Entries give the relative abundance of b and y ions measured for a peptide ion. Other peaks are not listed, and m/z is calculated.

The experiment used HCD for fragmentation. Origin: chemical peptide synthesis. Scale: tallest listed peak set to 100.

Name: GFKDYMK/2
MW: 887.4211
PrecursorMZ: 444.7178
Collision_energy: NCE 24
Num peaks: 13
147.113 53 y(1)
205.097 19 b(2)
278.153 11 y(2)
333.192 4 b(3)
342.673 44 y(5)²⁺
416.207 35 y(6)²⁺
441.217 38 y(3)
448.219 33 b(4)
556.244 58 y(4)
611.282 20 b(5)
684.339 100 y(5)
742.323 28 b(6)
831.407 1 y(6)

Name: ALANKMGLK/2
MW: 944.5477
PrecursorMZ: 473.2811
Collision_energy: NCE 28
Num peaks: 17
147.113 12 y(1)
185.128 33 b(2)
256.166 5 b(3)
260.197 2 y(2)
317.218 5 y(3)
345.702 3 y(6)²⁺
370.208 1 b(4)
381.221 31 y(7)²⁺
437.763 33 y(8)²⁺
448.259 10 y(4)
498.303 1 b(5)
576.354 8 y(5)
686.365 3 b(7)
690.397 24 y(6)
761.434 100 y(7)
799.449 5 b(8)
874.518 3 y(8)

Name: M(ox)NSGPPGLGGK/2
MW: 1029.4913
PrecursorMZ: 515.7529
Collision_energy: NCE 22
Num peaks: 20
147.113 5 y(1)
204.134 9 y(2)
261.156 40 y(3)
262.086 100 b(2)
313.187 5 y(7)²⁺
341.698 1 y(8)²⁺
349.118 45 b(3)
374.240 5 y(4)
385.214 2 y(9)²⁺
406.139 21 b(4)
431.261 18 y(5)
503.192 2 b(5)
528.314 20 y(6)
600.245 2 b(6)
625.367 64 y(7)
657.266 2 b(7)
682.388 93 y(8)
769.420 82 y(9)
827.372 3 b(9)
883.463 13 y(10)

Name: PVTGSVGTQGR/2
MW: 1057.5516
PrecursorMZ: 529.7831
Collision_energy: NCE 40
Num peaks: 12
175.119 18 y(1)
197.128 31 b(2)
298.176 6 b(3)
355.198 2 b(4)
442.230 2 b(5)
461.247 4 y(4)
518.268 19 y(5)
617.337 10 y(6)
704.369 12 y(7)
761.390 34 y(8)
862.438 100 y(9)
961.506 21 y(10)

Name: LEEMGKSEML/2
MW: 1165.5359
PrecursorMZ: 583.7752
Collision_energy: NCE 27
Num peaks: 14
132.102 29 y(1)
243.134 100 b(2)
263.142 17 y(2)
372.177 31 b(3)
452.708 3 b(8)²⁺
503.217 4 b(4)
518.228 5 b(9)²⁺
607.312 5 y(5)
664.333 45 y(6)
795.374 37 y(7)
904.408 30 b(8)
924.417 95 y(8)
1035.448 24 b(9)
1053.459 26 y(9)

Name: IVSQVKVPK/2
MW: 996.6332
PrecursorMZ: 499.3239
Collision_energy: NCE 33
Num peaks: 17
147.113 12 y(1)
213.160 40 b(2)
244.166 53 y(2)
300.192 5 b(3)
343.234 11 y(3)
349.732 1 y(6)²⁺
393.248 35 y(7)²⁺
428.250 5 b(4)
442.782 20 y(8)²⁺
471.329 13 y(4)
527.319 7 b(5)
570.397 19 y(5)
655.414 3 b(6)
698.456 10 y(6)
754.482 13 b(7)
785.488 100 y(7)
884.556 18 y(8)

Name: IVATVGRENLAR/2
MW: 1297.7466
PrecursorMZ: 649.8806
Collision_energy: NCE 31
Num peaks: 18
175.119 100 y(1)
213.160 30 b(2)
284.197 7 b(3)
359.240 3 y(3)
385.245 7 b(4)
408.228 2 y(7)²⁺
457.762 4 y(8)²⁺
473.283 11 y(4)
508.286 5 y(9)²⁺
543.804 9 y(10)²⁺
593.339 5 y(11)²⁺
602.326 7 y(5)
697.436 3 b(7)
815.448 3 y(7)
826.478 7 b(8)
940.521 5 b(9)
1053.605 6 b(10)
1124.642 25 b(11)

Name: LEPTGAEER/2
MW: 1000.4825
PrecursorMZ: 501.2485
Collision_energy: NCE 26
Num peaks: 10
175.119 1 y(1)
243.134 17 b(2)
304.162 2 y(2)
380.185 100 y(7)²⁺
433.204 1 y(3)
444.707 1 y(8)²⁺
504.241 1 y(4)
561.263 6 y(5)
662.310 3 y(6)
759.363 32 y(7)

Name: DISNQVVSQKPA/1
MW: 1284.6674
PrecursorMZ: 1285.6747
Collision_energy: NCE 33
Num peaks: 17
187.108 14 y(2)
229.118 14 b(2)
315.203 22 y(3)
316.150 9 b(3)
430.193 20 b(4)
530.293 25 y(5)
558.252 100 b(5)
657.320 91 b(6)
756.389 32 b(7)
843.421 10 b(8)
856.489 2 y(8)
970.532 1 y(9)
971.479 4 b(9)
1057.564 3 y(10)
1099.574 3 b(10)
1170.648 2 y(11)
1196.627 4 b(11)

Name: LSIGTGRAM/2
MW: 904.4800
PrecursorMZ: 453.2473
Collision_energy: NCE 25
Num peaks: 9
150.058 33 y(1)
201.123 29 b(2)
353.189 17 y(7)²⁺
396.705 4 y(8)²⁺
434.218 10 y(4)
535.266 20 y(5)
592.287 100 y(6)
705.371 58 y(7)
792.403 40 y(8)